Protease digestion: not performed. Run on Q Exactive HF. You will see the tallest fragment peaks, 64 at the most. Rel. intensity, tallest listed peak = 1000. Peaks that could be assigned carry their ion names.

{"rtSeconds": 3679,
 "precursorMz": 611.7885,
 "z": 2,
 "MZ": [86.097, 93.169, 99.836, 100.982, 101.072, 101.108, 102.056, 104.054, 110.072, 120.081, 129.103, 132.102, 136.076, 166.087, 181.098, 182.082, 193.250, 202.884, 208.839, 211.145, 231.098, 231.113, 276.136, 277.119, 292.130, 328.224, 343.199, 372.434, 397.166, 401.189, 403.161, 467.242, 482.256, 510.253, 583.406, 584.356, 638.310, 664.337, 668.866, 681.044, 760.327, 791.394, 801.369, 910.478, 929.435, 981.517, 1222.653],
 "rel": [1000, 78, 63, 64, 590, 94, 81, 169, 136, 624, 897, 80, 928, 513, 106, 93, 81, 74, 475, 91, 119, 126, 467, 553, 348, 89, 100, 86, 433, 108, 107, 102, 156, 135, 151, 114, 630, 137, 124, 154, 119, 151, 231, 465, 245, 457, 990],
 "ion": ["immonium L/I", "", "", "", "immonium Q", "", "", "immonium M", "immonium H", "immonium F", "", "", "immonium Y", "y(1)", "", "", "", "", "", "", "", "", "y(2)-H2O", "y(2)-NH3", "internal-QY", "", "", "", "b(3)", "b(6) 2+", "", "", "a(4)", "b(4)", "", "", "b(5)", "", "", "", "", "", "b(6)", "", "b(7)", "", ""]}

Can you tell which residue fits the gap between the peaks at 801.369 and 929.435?
The observed gap, 128.066, agrees with the residue mass of glutamine (Q), 128.059.

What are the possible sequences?
MQHLQYQQF
Estimated confidence: firm

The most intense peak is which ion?
Ion: immonium L/I. m/z: 86.097. Corresponds to the immonium ion of leucine or isoleucine.

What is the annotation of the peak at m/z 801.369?
For m/z 801.369, the assignment is b(6): the first 6 residues (MQHLQY), charge 1+.